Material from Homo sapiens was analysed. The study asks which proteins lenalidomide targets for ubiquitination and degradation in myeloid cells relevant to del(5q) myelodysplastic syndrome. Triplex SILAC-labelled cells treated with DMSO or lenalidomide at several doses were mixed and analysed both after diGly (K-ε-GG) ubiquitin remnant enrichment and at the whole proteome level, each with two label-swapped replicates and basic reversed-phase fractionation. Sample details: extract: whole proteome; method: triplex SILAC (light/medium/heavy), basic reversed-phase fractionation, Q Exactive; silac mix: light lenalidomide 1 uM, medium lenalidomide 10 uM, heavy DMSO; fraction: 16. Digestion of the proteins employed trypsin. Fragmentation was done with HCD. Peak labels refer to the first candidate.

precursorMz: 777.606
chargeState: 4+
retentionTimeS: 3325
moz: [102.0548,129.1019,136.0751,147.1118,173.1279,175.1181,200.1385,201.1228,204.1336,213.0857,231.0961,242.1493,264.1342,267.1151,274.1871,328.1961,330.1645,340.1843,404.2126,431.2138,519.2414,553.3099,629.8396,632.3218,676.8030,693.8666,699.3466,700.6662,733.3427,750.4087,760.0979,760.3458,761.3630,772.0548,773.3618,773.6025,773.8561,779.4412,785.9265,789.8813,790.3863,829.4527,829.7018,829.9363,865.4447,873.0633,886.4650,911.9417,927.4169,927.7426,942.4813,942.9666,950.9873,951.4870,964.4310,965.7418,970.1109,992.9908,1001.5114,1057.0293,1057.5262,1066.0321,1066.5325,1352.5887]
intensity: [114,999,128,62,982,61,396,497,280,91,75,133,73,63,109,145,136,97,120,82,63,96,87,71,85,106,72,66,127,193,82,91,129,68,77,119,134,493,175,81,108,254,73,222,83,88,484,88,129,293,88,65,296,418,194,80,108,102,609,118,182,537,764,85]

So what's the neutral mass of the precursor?
Taking the proton mass 1.00728 off the m/z and then multiplying by 4 gives 3106.395 Da.

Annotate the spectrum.
147.1118 [y1+ +K], 204.1336 [y2+ +G], 404.2126 [y4+ +AE], 519.2414 [y5+ +D], 632.3218 [y6+ +I], 761.3630 [y7+ +E], 1352.5887 [y12+], 676.8030 [y12++], 733.3427 [y13++ +I], 789.8813 [y14++ +I], 992.9908 [y17++ +YDK], 873.0633 [y22+++], 927.4169 [y23+++ +Y], 970.1109 [y24+++ +Q], 200.1385 [b2+ +AK], 328.1961 [b3+ +Q], 129.1019 [y1-H2O+], 773.3618 [precursor-NH3++++], 102.0548 [imm. E], 136.0751 [imm. Y], 790.3863 [y14++ isotope]

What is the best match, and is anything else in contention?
{"AKQYMEEENYDKIISEC[Carbamidomethyl]SKEIDAEGK": 0.99}

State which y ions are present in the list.
y1, y2, y4, y5, y6, y7, y12, y13, y14, y17, y22, y23 and y24.